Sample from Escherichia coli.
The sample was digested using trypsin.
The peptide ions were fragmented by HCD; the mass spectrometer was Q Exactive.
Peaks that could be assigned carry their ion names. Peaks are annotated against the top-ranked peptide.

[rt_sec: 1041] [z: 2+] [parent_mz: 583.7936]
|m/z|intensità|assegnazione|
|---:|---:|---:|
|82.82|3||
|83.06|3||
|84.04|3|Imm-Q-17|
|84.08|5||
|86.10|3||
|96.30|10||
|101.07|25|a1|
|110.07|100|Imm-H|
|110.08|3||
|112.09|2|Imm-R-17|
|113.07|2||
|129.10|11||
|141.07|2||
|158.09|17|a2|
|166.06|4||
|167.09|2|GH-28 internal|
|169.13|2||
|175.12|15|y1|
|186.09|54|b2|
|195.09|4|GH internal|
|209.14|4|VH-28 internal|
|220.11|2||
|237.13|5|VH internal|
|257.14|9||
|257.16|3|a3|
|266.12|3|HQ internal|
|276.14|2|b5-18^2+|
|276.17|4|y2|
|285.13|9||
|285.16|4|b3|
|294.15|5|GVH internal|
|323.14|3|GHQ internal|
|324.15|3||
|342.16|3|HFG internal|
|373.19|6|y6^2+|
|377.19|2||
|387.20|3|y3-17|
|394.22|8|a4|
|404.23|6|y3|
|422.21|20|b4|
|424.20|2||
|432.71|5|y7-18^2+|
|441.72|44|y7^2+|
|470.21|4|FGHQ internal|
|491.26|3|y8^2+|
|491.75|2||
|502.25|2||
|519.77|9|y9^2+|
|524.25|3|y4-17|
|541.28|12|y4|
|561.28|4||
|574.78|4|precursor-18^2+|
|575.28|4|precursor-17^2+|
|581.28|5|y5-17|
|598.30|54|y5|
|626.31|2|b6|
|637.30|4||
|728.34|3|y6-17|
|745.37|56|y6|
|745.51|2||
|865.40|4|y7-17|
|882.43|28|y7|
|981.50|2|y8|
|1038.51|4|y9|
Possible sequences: {"(+57.02)-AGVHFGHQTR": "high"}
Molecular formula: C50H75N19O14 | Explained intensity: 86% | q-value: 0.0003 | Observed mass: 1165.573 Da